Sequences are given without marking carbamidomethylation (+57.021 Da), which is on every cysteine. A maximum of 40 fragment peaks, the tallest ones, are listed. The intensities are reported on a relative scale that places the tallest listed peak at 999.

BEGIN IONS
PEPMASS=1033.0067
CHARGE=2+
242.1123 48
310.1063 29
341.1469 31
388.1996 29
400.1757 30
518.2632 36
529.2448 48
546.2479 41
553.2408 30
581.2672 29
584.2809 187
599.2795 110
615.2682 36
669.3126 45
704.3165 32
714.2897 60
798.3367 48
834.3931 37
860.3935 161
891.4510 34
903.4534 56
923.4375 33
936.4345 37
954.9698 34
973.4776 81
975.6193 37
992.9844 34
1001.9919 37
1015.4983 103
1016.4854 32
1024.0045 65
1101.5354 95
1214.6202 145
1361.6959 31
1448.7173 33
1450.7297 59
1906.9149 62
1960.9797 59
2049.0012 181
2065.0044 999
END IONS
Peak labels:
584.28	y5
860.39	y7
973.48	y8
1101.54	y9
1214.62	y10
1361.70	y11
1448.72	y12
903.45	y16^2
1906.91	y17
546.25	b6
704.32	b8
242.11	b3-H2O
400.18	b5-H2O
599.28	b7-H2O
1024.00	precursor-H2O^2
2065.00	precursor
518.26	int. QLFE
What it could be: {"GTTGTQASFLQLFEGDHQK": 0.99}
Molecular formula: C90H137N25O31 | Monoisotopic mass: 2063.9912 Da | Mass error: +3.7 ppm | From protein: Adenylosuccinate lyase (Adsl, P54822) | Protein's organism: Mus musculus | Observed mass: 2063.999 Da

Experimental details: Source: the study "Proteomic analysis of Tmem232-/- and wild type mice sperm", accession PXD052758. This one is from Mus musculus. Sample details: material: sperm from caudal epididymis; time: 8 weeks old; multiplexed genotypes: Tmem232 knockout and wild type. The proteins were cleaved with trypsin. Recorded on timsTOF Pro. Note that fragments of known charge are reported as if singly charged.